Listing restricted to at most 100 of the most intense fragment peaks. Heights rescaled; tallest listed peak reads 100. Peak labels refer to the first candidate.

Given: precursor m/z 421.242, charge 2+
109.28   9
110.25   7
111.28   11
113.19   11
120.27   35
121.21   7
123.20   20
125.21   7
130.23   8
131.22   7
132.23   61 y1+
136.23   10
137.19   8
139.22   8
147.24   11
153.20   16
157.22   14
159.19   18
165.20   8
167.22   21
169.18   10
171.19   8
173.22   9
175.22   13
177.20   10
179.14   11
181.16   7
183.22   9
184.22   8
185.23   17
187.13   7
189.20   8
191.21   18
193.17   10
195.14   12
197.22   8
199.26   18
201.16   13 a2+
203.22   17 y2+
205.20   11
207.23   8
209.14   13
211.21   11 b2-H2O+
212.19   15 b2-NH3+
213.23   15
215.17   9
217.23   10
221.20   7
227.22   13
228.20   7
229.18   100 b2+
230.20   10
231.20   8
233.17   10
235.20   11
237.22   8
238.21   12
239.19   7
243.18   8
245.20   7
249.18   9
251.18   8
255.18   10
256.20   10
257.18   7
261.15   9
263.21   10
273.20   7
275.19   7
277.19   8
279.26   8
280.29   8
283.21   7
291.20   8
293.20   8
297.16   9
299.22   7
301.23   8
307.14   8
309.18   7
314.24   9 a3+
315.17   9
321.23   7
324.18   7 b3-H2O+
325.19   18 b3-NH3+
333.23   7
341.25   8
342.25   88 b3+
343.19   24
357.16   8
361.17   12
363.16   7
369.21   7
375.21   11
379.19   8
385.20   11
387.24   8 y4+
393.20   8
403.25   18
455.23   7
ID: NNLIPSAL
Reliability: probable
Formula: C37H64N10O12 | Share of listed intensity explained: 28% | From protein: Hexamerin 70c (Hex70c, A0A8U1C2Y4) | Species: Apis mellifera | Stretches of unproven order: P5-S6

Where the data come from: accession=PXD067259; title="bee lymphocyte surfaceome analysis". Derived from Apis mellifera. Conditions of this sample: material: hemocytes; extract: cell-surface tryptic shaving peptides. The proteins underwent trypsin digestion. MS2 spectra: HCD, acquired on Orbitrap Exploris 240. Fragment masses are of low resolution, good to about 0.5 m/z.